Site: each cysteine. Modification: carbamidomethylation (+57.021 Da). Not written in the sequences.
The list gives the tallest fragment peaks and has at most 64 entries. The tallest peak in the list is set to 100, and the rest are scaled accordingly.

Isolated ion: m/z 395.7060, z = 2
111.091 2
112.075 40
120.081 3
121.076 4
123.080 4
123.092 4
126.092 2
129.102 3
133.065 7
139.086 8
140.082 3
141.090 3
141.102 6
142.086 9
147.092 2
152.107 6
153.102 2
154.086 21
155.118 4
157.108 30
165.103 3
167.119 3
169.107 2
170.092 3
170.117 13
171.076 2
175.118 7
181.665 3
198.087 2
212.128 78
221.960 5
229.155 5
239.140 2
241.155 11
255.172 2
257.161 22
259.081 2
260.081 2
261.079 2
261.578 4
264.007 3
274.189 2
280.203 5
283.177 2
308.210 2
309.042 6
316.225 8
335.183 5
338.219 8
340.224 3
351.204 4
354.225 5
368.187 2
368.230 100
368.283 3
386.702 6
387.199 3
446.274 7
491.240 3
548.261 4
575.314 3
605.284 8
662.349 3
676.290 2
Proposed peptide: QSEATVR
Estimated confidence: 0.90
Also possible: none in contention
Mods: none | Chemical formula: C31H55N11O13 | Monoisotopic mass: 789.3981 Da | Backbone bonds with an ion: 5 of 6 | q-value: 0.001 | Observed mass: 789.397 Da | Order taken from the database: A4-T5
Peak assignments: 175.118 y1 +R, 274.189 y2 +V, 446.274 y4 +AT, 575.314 y5 +E, 662.349 y6 +S, 157.108 y1-H2O, 257.161 y2-NH3, 198.087 b2-H2O, 386.702 parent-H2O++

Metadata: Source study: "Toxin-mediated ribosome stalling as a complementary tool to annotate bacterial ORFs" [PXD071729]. The sample was prepared from Mycobacterium tuberculosis H37Rv. The protease used was trypsin. The data come from Orbitrap Eclipse.